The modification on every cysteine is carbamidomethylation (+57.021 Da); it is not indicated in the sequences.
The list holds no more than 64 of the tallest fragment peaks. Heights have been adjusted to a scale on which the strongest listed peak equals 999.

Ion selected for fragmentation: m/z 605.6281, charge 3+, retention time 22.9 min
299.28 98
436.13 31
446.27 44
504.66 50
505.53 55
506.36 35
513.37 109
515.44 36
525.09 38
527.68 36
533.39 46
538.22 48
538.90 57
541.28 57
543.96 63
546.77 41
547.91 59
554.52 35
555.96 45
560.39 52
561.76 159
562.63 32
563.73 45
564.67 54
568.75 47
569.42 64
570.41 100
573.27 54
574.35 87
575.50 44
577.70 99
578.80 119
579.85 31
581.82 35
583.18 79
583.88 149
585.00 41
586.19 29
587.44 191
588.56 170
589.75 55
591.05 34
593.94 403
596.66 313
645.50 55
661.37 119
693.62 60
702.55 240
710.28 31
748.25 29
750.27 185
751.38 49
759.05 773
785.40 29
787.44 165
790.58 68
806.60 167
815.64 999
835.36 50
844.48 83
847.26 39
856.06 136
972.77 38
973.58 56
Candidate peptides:
1. NALLNHM(ox)NTEQSEAVK - confident
Modified residues: oxidation on M7 | Elemental formula: C74H123N23O28S | Calculated monoisotopic mass: 1813.8629 Da | Backbone bonds with an ion: 6 of 15 | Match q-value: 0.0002 | Protein: ATP-dependent DNA helicase PcrA (pcrA, P64318) | Protein positions: 2-17 | Organism: Staphylococcus aureus | Precursor neutral mass: 1813.862 Da | Stretches of unproven order: N1-A2, N5-T9, S12-K16
Peak identities: b(3) 299.28, b(9)++ 513.37, y(5) 533.39, b(10)++ 577.70, y(6) 661.37, y(12)++ 702.55, b(13)++ or y(13)-H2O++ 750.27, y(13)++ 759.05, y(7) 790.58, y(14)-H2O++ 806.60, y(14)++ 815.64

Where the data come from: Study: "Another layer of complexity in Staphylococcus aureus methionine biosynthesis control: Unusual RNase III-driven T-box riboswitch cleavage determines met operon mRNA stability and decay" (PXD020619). This one is from Staphylococcus aureus subsp. aureus str. Newman. Conditions of this sample: strain: Newman; material: cells; medium: chemically defined medium without methionine; treatment: methionine addition after methionine deprivation; dose: 10 mM methionine; time: 60 min after methionine addition; method: Orbitrap Elite, label-free. The peptides come from proteins digested with trypsin. Fragmentation was done with CID. The fragment scans are low resolution (about ±0.5 m/z).